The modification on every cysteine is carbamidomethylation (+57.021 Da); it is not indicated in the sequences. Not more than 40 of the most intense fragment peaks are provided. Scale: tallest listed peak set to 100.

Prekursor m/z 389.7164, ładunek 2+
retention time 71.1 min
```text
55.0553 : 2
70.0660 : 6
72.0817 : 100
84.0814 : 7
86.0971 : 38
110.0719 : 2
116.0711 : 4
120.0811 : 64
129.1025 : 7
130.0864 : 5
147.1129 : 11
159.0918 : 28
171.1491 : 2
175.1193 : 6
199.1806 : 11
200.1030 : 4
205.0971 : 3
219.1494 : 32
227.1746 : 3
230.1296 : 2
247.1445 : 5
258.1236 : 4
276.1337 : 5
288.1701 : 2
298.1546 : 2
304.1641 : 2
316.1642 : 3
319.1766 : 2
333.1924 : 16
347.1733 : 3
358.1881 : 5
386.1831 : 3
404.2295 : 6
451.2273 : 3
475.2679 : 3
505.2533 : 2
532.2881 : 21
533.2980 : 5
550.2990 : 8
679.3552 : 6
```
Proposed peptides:
* VFGAAWK, 99%
Formula: C39H55N9O8; Intensity explained: 77%; Bonds covered: 6 of 6; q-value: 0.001; Stretches of unproven order: none
Labelled peaks:
```text
55.0553 : 2 [unknown]
70.0660 : 6 [unknown]
72.0817 : 100 [Imm-V]
84.0814 : 7 [Imm-K-NH3]
86.0971 : 38 [unknown]
110.0719 : 2 [unknown]
116.0711 : 4 [unknown]
120.0811 : 64 [Imm-F]
129.1025 : 7 [y1-H2O+]
130.0864 : 5 [y1-NH3+]
147.1129 : 11 [y1+]
159.0918 : 28 [Imm-W]
171.1491 : 2 [unknown]
175.1193 : 6 [unknown]
199.1806 : 11 [unknown]
200.1030 : 4 [internal GAA]
205.0971 : 3 [internal FG]
219.1494 : 32 [a2+]
227.1746 : 3 [unknown]
230.1296 : 2 [internal AW-CO]
247.1445 : 5 [b2+]
258.1236 : 4 [internal AW]
276.1337 : 5 [internal FGA]
288.1701 : 2 [unknown]
298.1546 : 2 [unknown]
304.1641 : 2 [b3+]
316.1642 : 3 [y2-NH3+]
319.1766 : 2 [unknown]
333.1924 : 16 [y2+]
347.1733 : 3 [internal FGAA]
358.1881 : 5 [unknown]
386.1831 : 3 [internal GAAW]
404.2295 : 6 [y3+]
451.2273 : 3 [unknown]
475.2679 : 3 [y4+]
505.2533 : 2 [unknown]
532.2881 : 21 [y5+]
533.2980 : 5 [unknown]
550.2990 : 8 [unknown]
679.3552 : 6 [y6+]
```

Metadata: Species: Glycine max. Proteins were subjected to digestion with trypsin. The instrument was Q Exactive HF.